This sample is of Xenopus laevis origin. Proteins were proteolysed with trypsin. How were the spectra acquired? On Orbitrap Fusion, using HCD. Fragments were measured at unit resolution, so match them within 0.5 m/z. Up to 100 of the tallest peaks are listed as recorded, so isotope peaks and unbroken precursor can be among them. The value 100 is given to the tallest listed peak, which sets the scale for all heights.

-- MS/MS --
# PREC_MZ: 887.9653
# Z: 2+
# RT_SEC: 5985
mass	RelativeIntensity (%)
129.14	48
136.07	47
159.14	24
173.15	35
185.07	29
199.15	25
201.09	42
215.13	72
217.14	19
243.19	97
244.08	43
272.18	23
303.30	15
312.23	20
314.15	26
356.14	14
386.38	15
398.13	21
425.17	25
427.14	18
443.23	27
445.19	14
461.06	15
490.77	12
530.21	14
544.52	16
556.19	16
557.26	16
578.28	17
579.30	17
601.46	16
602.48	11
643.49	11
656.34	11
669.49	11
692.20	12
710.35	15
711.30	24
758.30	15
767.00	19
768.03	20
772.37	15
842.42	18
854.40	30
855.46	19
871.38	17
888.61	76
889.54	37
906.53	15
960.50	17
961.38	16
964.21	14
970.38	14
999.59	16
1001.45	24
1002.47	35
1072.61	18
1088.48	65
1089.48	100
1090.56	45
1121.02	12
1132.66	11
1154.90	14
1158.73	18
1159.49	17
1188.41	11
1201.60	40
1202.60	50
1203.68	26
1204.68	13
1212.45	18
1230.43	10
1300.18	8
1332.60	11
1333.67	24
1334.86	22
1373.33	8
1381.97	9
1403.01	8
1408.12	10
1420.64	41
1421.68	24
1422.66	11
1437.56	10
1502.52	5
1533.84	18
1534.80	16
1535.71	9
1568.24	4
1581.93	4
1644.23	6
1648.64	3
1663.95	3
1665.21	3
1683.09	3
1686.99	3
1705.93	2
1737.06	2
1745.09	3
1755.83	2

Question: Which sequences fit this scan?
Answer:
1) LELSMLSFFEQFRK (almost certain, 99%)

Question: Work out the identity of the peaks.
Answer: 303.30 is y2, 578.28 is y4, 854.40 is y6, 1001.45 is y7, 1088.48 is y8, 1201.60 is y9, 601.46 is y9++, 1332.60 is y10, 710.35 is y11++, 767.00 is y12++, 243.19 is b2, 356.14 is b3, 443.23 is b4, 129.14 is y1-H2O, 425.17 is b4-H2O, 556.19 is b5-H2O, 215.13 is a2, 855.46 is y6 iso1

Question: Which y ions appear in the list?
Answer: y2, y4, y6, y7, y8, y9, y10, y11 and y12.

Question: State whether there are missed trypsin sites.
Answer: 1 in total, after R13.

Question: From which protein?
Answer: Exportin-7-B (xpo7-b, Q569Z2), residues 546 to 559 (shared; other genes: 2).

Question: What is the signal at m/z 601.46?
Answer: m/z 601.46 is identified as y9++, representing the last 9 residues (LSFFEQFRK), charge 2+.